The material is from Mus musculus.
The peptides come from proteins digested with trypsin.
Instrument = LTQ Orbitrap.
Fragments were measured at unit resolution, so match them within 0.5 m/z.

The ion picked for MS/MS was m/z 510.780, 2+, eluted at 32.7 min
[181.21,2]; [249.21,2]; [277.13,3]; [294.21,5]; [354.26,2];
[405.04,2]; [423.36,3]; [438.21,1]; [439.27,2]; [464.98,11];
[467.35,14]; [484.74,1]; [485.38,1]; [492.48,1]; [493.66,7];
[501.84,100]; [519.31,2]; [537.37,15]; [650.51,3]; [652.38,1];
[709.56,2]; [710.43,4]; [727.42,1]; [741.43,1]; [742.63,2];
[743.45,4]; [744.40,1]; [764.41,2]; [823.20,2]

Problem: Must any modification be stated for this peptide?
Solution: Yes, the peptide bears a heavy SILAC label on R9.

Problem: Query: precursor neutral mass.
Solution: First m/z − 1.00728, then × 2: 1019.545 Da.

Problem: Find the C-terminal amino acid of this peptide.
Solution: It is arginine (R).

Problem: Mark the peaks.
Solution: 181.21: y1 +R[+6.0201] | 294.21: y2 +I | 423.36: y3 +E | 537.37: y4 +N | 650.51: y5 +I | 727.42: b7 | 277.13: y2-NH3 | 519.31: y4-H2O | 354.26: b4-NH3 | 467.35: b5-NH3 | 709.56: b7-H2O | 710.43: b7-NH3 | 501.84: parent-H2O^2

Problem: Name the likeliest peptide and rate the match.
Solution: {"QGANINEIR[+6.0201]": "high, 99%"}

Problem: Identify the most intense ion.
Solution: The annotation at m/z 501.84 is parent-H2O^2, which stands for the whole peptide after loss of water.

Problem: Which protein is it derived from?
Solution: Poly(rC)-binding protein 1 (Pcbp1, P60335), residues 298 to 306.

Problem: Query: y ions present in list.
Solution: y1, y2, y3, y4 and y5.